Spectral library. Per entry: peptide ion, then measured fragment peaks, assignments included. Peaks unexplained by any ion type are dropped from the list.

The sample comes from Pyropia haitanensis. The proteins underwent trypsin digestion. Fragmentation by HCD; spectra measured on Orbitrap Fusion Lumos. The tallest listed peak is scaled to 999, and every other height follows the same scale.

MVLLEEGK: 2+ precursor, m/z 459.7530
104.052 173 immonium M
129.102 109 y1-H2O
130.086 31 y1-NH3
147.112 86 y1
199.181 122 int. LL-CO
203.121 999 a2
204.131 262 y2
215.138 148 int. LE-CO
227.176 105 int. LL
231.116 241 b2
243.134 191 int. LE
315.168 115 y3-H2O
333.177 176 y3
444.211 141 y4-H2O
462.219 220 y4
575.311 342 y5
688.392 577 y6
787.458 188 y7
Probability: 99%

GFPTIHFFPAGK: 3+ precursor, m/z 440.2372
120.080 934 immonium F
129.102 124 y1-H2O
147.113 119 y1
171.112 98 int. PT-CO
177.102 999 a2
181.095 80 int. PT-H2O
186.124 78 y2-H2O
199.108 180 int. PT
204.134 230 y2
205.098 81 b2
275.170 80 y3
285.136 102 int. HF
372.223 461 y4
402.212 269 y7^2
449.253 156 int. PTIH
509.272 64 y9^2
519.290 160 y5
596.314 57 int. PTIHF
666.362 166 y6
803.424 187 y7
Probability: 99%

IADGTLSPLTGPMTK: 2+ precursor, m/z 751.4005
129.101 93 y1-H2O
157.133 207 a2
185.129 202 b2
248.162 93 y2
256.091 91 int. DGT-H2O
274.102 157 int. DGT
300.157 87 b3
440.219 191 b5-H2O
458.223 77 b5
476.254 225 y4
533.278 300 y5
634.325 293 y6
826.454 70 y8-H2O
844.462 999 y8
913.479 83 y9-H2O
931.496 735 y9
1044.584 296 y10
1145.631 98 y11
1202.646 145 y12
1317.670 223 y13
Probability: 99%

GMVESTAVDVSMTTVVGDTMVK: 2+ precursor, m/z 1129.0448
189.069 172 b2
229.119 208 int. VE
246.183 108 y2
288.139 283 b3
417.183 121 b4
478.270 351 y4
504.214 193 b5
593.303 149 y5
650.322 675 y6
658.296 181 b7-H2O
676.301 130 b7
749.391 596 y7
848.455 213 y8
949.508 288 y9
1050.558 391 y10
1181.589 315 y11
1268.632 820 y12
1367.694 330 y13
1482.721 999 y14
1581.783 506 y15
1652.818 306 y16
1753.857 144 y17
1840.898 131 y18
Probability: 99%